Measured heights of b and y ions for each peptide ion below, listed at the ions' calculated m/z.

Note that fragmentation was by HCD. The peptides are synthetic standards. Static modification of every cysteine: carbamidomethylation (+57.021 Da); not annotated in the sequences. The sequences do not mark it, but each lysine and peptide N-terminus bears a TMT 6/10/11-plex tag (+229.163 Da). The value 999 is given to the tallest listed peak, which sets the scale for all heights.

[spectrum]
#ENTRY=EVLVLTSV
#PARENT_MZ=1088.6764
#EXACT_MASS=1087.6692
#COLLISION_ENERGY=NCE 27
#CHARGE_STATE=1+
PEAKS
670.434   999 = b4; 783.518   819 = b5; 884.565   559 = b6; 571.365   500 = b3; 458.281   240 = b2; 971.597   180 = b7;
359.213   110 = b1

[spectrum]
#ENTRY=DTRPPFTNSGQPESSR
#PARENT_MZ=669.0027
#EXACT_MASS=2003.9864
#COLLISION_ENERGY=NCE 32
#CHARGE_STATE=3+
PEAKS
830.906   999 = y15 2+; 715.865   879 = b11 2+; 828.913   500 = b13 2+; 345.197   480 = b1; 575.278   380 = y5; 349.183   360 = y3;
702.331   350 = y13 2+; 175.119   240 = y1; 760.358   160 = y7; 961.433   160 = y9; 1062.481   160 = y10; 847.390   140 = y8;
301.677   130 = b3 2+; 651.836   130 = b10 2+; 915.945   120 = b15 2+; 602.346   110 = b3; 703.337   110 = y6; 872.429   110 = b14 2+;
1403.655   100 = y13; 623.325   90 = b9 2+; 579.809   80 = b8 2+; 288.143   70 = y5 2+; 262.151   50 = y2; 446.245   40 = b2;
472.264   40 = b6 2+; 780.382   40 = y14 2+; 478.226   30 = y4; 522.787   30 = b7 2+; 1209.549   30 = y11; 1306.602   30 = y12;
1430.723   30 = b11; 398.729   20 = b5 2+; 653.805   20 = y12 2+; 764.391   20 = b12 2+; 1302.664   20 = b10

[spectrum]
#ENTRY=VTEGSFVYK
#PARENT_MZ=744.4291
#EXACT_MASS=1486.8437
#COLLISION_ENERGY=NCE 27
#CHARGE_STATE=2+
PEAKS
329.239   999 = b1; 1159.620   919 = y8; 376.276   609 = y1; 539.339   609 = y2; 559.329   589 = b3; 929.529   569 = y6;
949.519   430 = b7; 638.407   320 = y3; 850.451   310 = b6; 1112.583   300 = b8; 430.286   290 = b2; 785.476   240 = y4;
1058.572   240 = y7; 703.382   230 = b5; 872.508   150 = y5; 616.350   130 = b4

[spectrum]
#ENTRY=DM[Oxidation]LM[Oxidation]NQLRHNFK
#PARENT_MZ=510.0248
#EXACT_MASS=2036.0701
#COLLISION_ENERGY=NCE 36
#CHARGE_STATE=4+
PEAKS
643.370   999 = y8 2+; 492.233   979 = b2; 376.276   669 = y1; 522.319   659 = y6 2+; 605.317   649 = b3; 345.197   490 = b1;
523.344   400 = y2; 586.349   390 = y7 2+; 465.777   200 = y5 2+; 637.387   190 = y3; 774.446   140 = y4; 716.888   100 = y9 2+;
429.249   90 = y8 3+; 632.323   90 = b8 2+; 387.727   70 = y4 2+; 752.352   60 = b4; 700.852   50 = b9 2+; 866.395   30 = b5;
262.176   20 = y2 2+; 773.430   20 = y10 2+; 319.197   10 = y3 2+; 467.571   10 = b9 3+; 505.585   10 = b10 3+; 757.874   10 = b10 2+